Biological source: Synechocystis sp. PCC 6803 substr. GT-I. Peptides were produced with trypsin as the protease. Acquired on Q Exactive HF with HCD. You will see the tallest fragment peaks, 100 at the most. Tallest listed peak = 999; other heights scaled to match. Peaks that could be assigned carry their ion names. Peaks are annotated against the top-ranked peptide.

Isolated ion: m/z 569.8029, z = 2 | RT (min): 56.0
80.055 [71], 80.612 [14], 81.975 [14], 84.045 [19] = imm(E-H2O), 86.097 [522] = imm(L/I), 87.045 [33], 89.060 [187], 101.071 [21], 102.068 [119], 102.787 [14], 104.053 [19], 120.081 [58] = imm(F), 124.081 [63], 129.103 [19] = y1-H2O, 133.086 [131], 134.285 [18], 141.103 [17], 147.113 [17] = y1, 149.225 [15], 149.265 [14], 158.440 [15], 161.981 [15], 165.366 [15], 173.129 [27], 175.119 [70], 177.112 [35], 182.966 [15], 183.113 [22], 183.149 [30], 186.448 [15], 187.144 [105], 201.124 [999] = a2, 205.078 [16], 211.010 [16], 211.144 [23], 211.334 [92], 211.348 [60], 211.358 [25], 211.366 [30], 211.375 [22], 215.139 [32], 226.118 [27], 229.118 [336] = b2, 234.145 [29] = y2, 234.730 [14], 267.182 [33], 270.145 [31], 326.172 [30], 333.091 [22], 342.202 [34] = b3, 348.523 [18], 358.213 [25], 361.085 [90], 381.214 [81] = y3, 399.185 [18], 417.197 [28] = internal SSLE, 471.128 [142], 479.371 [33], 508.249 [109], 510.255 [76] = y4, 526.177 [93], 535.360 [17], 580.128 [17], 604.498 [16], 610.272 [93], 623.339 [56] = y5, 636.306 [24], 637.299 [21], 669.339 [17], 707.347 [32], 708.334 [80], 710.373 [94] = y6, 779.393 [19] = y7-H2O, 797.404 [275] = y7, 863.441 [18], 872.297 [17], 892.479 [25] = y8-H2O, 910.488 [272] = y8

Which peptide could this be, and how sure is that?
DILSSLEFSK
Match confidence: confident
Also possible: none

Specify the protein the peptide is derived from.
Slr0439 protein (slr0439, Q55127), residues 232 to 241.

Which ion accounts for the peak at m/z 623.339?
The ion y5 accounts for m/z 623.339: the last 5 residues (LEFSK), charge 1+.